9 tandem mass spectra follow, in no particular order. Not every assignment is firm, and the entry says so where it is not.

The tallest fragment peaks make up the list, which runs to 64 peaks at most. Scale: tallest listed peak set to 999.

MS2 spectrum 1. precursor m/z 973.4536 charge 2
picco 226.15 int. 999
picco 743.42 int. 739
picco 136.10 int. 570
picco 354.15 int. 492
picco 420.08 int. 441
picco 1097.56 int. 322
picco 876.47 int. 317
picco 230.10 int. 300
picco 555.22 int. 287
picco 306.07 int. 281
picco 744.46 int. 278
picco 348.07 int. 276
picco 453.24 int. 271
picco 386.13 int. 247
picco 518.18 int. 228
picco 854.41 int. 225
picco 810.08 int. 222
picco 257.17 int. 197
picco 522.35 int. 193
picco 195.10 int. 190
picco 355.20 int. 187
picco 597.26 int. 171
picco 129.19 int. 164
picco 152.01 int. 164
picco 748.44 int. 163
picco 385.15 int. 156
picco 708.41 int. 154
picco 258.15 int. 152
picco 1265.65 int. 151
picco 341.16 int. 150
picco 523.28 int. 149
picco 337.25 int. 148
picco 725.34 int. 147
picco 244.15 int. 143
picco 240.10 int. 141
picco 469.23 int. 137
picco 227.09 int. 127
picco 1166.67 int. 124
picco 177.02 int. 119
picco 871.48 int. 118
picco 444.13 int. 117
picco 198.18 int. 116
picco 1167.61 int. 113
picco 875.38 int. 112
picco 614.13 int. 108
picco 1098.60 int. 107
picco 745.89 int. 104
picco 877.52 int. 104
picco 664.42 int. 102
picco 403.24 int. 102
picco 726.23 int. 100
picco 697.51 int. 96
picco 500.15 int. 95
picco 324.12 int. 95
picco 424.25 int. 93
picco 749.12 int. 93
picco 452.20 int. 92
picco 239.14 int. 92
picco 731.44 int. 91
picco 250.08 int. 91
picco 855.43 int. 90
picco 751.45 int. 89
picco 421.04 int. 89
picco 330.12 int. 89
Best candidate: TQPQKVS(ph)PEQPQDQQK [95%]
Mods: phosphorylation on S7
Precursor error: -0.8 ppm
Fragment assignments:
y1-H2O	129.19
b2	230.10
y2-H2O	257.17
y3-H2O	385.15
y3-NH3	386.13
y3	403.24
y4	518.18
a5	555.22
b6-H2O	664.42
y6-H2O	725.34
y6	743.42
y6 isotope	744.46
b7-H3PO4	751.45
y7-NH3	854.41
y7-NH3 isotope	855.43
y7	871.48
y9	1097.56
y9 isotope	1098.60
y10-H3PO4	1166.67
y10-H3PO4 isotope	1167.61
y11-H3PO4	1265.65

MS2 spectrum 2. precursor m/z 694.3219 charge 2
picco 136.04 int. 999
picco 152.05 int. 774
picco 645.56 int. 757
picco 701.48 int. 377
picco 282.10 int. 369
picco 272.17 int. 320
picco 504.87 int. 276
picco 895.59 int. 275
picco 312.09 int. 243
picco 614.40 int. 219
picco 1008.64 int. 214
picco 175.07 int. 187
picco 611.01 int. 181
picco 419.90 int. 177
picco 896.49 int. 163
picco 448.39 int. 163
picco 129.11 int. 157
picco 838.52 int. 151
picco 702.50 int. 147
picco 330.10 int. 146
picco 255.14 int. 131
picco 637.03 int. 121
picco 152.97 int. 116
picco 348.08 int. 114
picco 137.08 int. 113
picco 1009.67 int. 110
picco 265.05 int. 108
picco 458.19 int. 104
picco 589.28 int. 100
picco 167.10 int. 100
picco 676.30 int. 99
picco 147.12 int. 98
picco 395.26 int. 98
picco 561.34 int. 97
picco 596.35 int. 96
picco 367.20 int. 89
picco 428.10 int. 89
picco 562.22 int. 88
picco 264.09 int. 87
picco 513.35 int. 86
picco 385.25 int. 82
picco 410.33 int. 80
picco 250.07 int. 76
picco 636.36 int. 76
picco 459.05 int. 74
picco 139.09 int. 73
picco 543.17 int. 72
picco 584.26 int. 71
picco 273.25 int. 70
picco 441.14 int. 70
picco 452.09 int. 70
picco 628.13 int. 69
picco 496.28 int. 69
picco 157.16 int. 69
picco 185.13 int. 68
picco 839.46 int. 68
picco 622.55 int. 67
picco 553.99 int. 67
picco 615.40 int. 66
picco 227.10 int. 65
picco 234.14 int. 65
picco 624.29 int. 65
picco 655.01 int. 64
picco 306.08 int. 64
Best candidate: S(ph)PDLGHSTQIPR [99%]
Mods: phosphorylation on S1
Precursor error: -0.0 ppm
Fragment assignments:
y1-H2O	157.16
b2-H3PO4	167.10
y1	175.07
y2-NH3	255.14
b2	265.05
y2	272.17
b3-H3PO4	282.10
y3	385.25
b4-H3PO4	395.26
y7^2+	419.90
y8^2+	448.39
y9^2+	504.87
y4	513.35
b6-H3PO4	589.28
y5-H2O	596.35
y11^2+	611.01
y5	614.40
y5 isotope	615.40
parent-H3PO4^2+	645.56
b7-H3PO4	676.30
y6	701.48
y6 isotope	702.50
y7	838.52
y7 isotope	839.46
y8	895.59
y8 isotope	896.49
y9	1008.64
y9 isotope	1009.67

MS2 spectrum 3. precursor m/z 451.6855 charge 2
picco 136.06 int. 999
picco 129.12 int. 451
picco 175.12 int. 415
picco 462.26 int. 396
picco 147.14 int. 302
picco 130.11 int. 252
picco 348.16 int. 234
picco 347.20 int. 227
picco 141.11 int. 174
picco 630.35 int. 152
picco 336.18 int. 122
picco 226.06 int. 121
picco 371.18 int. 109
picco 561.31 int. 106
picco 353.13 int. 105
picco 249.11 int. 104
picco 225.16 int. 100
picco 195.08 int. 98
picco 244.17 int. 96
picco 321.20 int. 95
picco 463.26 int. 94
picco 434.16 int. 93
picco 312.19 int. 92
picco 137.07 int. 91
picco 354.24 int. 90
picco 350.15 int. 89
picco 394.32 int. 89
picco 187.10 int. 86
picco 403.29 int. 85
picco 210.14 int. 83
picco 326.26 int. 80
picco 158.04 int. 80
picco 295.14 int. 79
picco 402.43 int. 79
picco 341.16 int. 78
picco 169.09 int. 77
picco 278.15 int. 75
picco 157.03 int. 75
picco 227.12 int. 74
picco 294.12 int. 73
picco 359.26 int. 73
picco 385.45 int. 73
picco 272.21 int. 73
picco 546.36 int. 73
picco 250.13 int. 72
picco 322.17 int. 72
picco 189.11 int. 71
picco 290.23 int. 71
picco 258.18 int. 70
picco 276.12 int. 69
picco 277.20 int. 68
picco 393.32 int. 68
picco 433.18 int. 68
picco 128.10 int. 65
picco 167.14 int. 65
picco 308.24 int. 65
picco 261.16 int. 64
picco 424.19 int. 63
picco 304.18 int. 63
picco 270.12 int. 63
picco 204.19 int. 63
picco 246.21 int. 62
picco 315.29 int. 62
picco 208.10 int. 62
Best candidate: SS(ph)SVDTAR [40%]; alternatively SSS(ph)VDTAR [35%]; alternatively S(ph)SSVDTAR [20%]
Fragment assignments (best match):
b2-H3PO4	157.03
y1	175.12
b3-H3PO4	244.17
y2	246.21
y3	347.20
y4	462.26
y4 isotope	463.26
y5	561.31
b7-H3PO4 or y6-H2O	630.35

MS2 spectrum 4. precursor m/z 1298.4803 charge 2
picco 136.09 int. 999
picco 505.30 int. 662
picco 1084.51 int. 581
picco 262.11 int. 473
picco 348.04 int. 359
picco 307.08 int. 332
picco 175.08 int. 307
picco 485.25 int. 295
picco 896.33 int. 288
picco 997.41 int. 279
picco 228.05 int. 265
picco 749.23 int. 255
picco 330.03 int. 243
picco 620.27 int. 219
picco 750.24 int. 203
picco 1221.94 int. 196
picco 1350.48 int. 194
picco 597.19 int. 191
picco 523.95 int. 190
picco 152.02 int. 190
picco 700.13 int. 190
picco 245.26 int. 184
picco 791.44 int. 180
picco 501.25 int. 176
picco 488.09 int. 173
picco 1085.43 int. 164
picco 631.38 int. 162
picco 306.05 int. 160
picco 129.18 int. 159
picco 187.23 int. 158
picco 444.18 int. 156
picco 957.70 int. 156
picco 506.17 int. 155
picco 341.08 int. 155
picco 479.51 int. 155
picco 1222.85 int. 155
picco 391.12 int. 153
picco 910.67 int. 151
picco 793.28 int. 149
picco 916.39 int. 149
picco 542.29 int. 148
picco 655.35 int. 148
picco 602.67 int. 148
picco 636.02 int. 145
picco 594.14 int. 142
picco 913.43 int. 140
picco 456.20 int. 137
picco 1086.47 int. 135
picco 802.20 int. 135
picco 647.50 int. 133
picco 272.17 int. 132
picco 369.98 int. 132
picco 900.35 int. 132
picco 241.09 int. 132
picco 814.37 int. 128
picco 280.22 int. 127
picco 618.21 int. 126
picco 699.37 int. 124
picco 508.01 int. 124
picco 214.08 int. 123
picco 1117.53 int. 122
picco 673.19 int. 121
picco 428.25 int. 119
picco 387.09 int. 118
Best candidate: DVGS(ph)ENDFADDEHSTFEDNESR with an M+1 precursor [98%]
Mods: phosphorylation on S4
Fragment assignments:
y1	175.08
y2	262.11
b3	272.17
b4-H3PO4	341.08
y3	391.12
y4	505.30
y4 isotope	506.17
y5	620.27
b7-H3PO4	699.37
y6	749.23
y7	896.33
a8	916.39
y8	997.41
y9	1084.51
y9 isotope	1085.43
y11	1350.48

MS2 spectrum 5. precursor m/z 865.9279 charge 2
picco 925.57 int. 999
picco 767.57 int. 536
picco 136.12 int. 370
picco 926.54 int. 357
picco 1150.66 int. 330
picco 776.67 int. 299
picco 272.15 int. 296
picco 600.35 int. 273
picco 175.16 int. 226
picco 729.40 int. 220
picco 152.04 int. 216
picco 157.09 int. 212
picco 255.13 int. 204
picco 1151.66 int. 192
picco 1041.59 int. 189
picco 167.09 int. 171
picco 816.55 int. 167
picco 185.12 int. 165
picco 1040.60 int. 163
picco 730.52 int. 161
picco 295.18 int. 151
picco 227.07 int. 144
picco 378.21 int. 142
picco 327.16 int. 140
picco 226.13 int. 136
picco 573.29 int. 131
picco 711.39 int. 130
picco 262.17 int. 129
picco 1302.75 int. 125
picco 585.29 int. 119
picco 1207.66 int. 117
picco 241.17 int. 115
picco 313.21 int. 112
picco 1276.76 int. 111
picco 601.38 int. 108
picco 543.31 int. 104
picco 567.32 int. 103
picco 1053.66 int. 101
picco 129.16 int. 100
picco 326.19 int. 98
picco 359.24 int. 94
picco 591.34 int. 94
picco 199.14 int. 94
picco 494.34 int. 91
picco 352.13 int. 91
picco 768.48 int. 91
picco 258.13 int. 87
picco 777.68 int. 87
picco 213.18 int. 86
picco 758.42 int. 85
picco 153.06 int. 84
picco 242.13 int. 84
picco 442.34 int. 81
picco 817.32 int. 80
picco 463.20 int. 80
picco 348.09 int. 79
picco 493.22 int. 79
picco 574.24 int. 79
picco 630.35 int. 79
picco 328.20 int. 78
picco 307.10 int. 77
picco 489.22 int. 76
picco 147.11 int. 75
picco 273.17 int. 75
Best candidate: ALQT(ph)SPQPVEGTGLPR [60%]; alternatively ALQTS(ph)PQPVEGTGLPR [40%]
Fragment assignments (best match):
y1-H2O or a2	157.09
b2-H2O	167.09
y1	175.16
b2	185.12
y2-NH3	255.13
y2	272.15
b3-H2O	295.18
b3	313.21
y4	442.34
y9^2+	463.20
b4	494.34
y5	543.31
y6	600.35
y6 isotope	601.38
y7-H2O	711.39
y7	729.40
y9	925.57
y9 isotope	926.54
y10	1053.66
y11	1150.66
y11 isotope	1151.66

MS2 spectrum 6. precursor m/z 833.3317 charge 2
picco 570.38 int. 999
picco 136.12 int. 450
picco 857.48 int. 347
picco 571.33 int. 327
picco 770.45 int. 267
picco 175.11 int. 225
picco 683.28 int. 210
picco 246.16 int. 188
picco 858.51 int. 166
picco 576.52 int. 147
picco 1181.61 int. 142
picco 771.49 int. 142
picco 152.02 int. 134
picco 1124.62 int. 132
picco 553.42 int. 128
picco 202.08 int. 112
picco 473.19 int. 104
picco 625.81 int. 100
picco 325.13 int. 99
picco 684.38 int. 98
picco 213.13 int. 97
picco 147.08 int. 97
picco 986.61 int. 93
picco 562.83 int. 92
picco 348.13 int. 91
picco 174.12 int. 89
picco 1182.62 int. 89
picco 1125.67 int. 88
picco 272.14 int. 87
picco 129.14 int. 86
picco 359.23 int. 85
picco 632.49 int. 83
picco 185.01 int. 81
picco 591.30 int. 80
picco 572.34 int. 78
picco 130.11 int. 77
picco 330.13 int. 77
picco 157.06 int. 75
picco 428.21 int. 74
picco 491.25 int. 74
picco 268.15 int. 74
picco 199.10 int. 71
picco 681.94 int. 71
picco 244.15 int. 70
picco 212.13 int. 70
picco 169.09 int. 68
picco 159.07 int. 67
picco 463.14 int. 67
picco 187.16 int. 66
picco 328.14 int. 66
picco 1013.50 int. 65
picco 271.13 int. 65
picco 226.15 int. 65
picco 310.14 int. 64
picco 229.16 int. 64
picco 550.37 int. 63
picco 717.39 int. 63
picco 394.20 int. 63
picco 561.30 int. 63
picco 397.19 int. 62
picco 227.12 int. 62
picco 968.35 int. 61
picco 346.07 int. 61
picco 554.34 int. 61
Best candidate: NSSGS(ph)S(ph)ESSLPNLAR [75%]; alternatively NSS(ph)GSS(ph)ESSLPNLAR [10%]; alternatively NSS(ph)GS(ph)SESSLPNLAR [10%]
Fragment assignments (best match):
y1-H2O	157.06
a2	174.12
y1	175.11
b2-NH3	185.01
b2	202.08
y2-NH3	229.16
y2	246.16
b3-H2O	271.13
b3-NH3	272.14
b4-H2O	328.14
b4	346.07
y3	359.23
y4	473.19
y5	570.38
y5 isotope	571.33
y6	683.28
y6 isotope	684.38
y7	770.45
y7 isotope	771.49
y8	857.48
y8 isotope	858.51
y9	986.61

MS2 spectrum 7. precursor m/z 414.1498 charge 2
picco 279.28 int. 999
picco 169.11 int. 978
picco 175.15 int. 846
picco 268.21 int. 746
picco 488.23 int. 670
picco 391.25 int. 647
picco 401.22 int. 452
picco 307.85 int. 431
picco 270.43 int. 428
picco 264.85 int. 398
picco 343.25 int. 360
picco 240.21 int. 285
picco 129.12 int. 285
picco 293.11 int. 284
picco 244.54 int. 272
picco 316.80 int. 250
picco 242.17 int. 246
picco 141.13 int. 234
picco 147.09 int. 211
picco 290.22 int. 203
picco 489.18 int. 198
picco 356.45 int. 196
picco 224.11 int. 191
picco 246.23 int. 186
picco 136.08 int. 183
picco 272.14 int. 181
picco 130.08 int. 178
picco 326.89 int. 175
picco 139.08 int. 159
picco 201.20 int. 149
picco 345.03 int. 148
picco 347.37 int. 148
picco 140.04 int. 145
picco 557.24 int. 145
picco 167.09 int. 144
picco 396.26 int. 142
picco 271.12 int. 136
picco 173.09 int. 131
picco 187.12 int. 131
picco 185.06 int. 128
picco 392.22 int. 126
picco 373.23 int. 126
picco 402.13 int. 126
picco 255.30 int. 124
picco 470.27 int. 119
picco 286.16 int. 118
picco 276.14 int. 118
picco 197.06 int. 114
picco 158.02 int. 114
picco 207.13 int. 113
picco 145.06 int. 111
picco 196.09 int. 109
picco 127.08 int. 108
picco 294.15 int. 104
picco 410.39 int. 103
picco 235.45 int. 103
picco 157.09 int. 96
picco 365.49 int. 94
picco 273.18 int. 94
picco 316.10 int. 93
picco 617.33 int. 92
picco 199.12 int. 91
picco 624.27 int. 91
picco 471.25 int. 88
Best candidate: DGS(ph)PTDR [99%]
Mods: phosphorylation on S3
Precursor error: -0.9 ppm
Fragment assignments:
a2	145.06
b2	173.09
y1	175.15
b3-H3PO4	242.17
y5-H3PO4^2+	279.28
y2	290.22
y6-H3PO4^2+	307.85
y3	391.25
y3 isotope	392.22
y4	488.23
y4 isotope	489.18
y5-H3PO4	557.24

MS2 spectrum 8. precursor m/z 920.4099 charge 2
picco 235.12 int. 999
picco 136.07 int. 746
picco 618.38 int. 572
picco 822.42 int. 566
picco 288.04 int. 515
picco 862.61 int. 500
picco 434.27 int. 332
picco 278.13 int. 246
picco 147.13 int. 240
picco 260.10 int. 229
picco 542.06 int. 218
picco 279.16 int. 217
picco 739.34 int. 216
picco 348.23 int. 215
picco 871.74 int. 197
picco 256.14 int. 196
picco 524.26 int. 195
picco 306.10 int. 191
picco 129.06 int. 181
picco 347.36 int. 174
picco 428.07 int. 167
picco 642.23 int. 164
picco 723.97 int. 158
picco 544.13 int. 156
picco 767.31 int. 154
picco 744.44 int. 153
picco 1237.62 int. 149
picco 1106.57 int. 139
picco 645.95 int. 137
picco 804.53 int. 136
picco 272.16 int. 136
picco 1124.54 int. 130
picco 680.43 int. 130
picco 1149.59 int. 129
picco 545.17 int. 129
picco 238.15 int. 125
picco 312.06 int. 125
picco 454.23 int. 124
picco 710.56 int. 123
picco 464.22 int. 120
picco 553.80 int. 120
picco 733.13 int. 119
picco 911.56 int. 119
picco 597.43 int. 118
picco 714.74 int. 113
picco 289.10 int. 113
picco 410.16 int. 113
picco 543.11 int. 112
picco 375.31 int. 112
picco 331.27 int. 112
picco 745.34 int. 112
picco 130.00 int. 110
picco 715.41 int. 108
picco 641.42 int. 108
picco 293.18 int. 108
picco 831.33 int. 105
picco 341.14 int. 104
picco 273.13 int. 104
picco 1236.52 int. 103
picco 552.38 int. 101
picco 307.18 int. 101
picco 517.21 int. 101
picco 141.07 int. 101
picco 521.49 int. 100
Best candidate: HPASLSSSGSSGS(ph)PSSSIK [75%]; alternatively HPASLSSSGSS(ph)GSPSSSIK [20%]
Fragment assignments (best match):
y1-H2O	129.06
y1	147.13
b2	235.12
y2	260.10
a3	278.13
b3-H2O	288.04
b3	306.10
y3	347.36
y4	434.27
y6	618.38
b7	680.43
a8	739.34
y8-H3PO4	744.44
b8 or y7-H2O	767.31
b13-H3PO4	1124.54
y13-H3PO4	1149.59
y14-H3PO4	1236.52

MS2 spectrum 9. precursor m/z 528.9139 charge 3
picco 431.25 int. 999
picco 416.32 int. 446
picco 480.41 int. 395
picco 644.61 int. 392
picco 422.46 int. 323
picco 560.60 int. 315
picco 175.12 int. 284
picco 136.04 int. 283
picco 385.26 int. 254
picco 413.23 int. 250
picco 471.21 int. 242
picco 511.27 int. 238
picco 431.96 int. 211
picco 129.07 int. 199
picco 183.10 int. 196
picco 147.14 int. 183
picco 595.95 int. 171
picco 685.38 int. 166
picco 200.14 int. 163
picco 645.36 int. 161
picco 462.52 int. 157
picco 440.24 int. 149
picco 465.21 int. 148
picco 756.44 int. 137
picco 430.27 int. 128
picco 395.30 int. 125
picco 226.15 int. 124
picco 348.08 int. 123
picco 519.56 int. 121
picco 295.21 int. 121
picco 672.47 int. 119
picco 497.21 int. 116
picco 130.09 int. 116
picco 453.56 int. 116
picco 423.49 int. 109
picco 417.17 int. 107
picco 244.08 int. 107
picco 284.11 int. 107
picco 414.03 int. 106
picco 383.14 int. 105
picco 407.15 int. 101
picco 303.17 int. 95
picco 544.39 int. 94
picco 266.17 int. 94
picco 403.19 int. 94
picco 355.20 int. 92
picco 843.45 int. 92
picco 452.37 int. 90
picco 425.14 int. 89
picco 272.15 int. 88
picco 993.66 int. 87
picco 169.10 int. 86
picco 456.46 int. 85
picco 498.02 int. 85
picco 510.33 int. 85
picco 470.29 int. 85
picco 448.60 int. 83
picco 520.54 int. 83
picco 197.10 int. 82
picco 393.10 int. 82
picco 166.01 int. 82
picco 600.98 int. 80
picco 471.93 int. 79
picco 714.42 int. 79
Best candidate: AQPAGS(ph)PSHQIQQR [98%]
Mods: phosphorylation on S6
Precursor error: -0.4 ppm
Fragment assignments:
y1	175.12
b2-NH3	183.10
b2	200.14
y2	303.17
y3-H2O	413.23
b5	425.14
y3	431.25
y8^2+	497.21
y4	544.39
y10-H3PO4^2+	560.60
y11-H3PO4^2+	595.95
y11^2+ or y12-H3PO4^2+	644.61
y5	672.47
y8	993.66

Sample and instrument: The sample derives from Mus musculus. The data come from Orbitrap Fusion Lumos. Fragment masses are of low resolution, good to about 0.5 m/z.